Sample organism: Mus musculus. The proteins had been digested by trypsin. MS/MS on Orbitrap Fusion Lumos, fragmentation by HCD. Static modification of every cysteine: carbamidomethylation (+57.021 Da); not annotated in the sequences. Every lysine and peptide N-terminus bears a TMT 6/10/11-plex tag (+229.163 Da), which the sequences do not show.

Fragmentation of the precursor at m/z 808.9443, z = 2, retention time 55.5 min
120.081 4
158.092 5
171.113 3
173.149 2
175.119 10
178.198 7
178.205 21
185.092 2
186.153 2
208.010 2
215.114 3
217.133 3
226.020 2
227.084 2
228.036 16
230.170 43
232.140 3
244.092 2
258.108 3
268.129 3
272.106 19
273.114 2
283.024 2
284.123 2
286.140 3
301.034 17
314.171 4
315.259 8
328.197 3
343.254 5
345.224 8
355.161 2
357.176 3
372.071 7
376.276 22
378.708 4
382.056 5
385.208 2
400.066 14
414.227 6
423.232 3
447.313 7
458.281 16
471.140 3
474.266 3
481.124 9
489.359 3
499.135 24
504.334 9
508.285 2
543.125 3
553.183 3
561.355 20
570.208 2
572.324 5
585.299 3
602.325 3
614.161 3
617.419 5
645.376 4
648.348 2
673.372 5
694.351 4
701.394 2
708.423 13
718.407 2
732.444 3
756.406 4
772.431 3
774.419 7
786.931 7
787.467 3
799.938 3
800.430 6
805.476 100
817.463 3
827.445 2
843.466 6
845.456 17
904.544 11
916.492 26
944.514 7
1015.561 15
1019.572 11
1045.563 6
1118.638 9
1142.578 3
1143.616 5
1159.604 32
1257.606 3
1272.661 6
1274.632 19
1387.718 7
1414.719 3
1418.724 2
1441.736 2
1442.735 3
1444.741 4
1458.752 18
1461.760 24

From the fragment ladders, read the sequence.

With m/z 808.9443 and charge 2+, the precursor has a neutral mass of 1615.874 Da.

Reading from the C-terminal end, the y series starts at water plus a proton (19.018):
y1 175.119: +156.101 = R
y2 232.140: +57.021 = G
y3 345.224: +113.084 = L/I
y4 474.266: +129.042 = E
y5 602.325: +128.059 = Q
y6 701.394: +99.069 = V
y7 772.431: +71.037 = A
y8 843.466: +71.035 = A
y9 944.514: +101.048 = T
y10 1045.563: +101.049 = T
y11 1159.604: +114.041 = N
y12 1274.632: +115.028 = D
MH+ - last y ion: 342.25 = L/I with the terminal +229.16

b-ion ladder, read starting at the N-terminus, from a single proton (1.007):
b1 343.254: +342.247 = L/I with the terminal +229.16
b2 458.281: +115.027 = D
b3 572.324: +114.043 = N
b4 673.372: +101.048 = T
b5 774.419: +101.047 = T
b6 845.456: +71.037 = A
b7 916.492: +71.036 = A
b8 1015.561: +99.069 = V
b9 1143.616: +128.055 = Q
b10 1272.661: +129.045 = E
The whole peptide (MH+ - H2O) lies 326.21 above the last b ion, matching an unassigned stretch

For the matched peptide, LDNTTAAVQELGR, the calculated mass is 1615.873 Da. The ladders do not distinguish L from I.

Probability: 0.99
Annotated peaks: 158.092 = y(1)-17; 175.119 = y(1); 215.114 = y(2)-17; 230.170 = cleaved tag; 232.140 = y(2); 315.259 = a(1); 328.197 = y(3)-17; 343.254 = b(1); 345.224 = y(3); 357.176 = int. VQE; 458.281 = b(2); 474.266 = y(4); 572.324 = b(3); 585.299 = y(5)-17; 602.325 = y(5); 645.376 = a(4); 673.372 = b(4); 701.394 = y(6); 756.406 = b(5)-18; 772.431 = y(7); 774.419 = b(5); 799.938 = precursor-18^2; 800.430 = precursor-17^2; 817.463 = a(6); 827.445 = b(6)-18; 843.466 = y(8); 845.456 = b(6); 916.492 = b(7); 944.514 = y(9); 1015.561 = b(8); 1045.563 = y(10); 1142.578 = y(11)-17; 1143.616 = b(9); 1159.604 = y(11); 1257.606 = y(12)-17; 1272.661 = b(10); 1274.632 = y(12)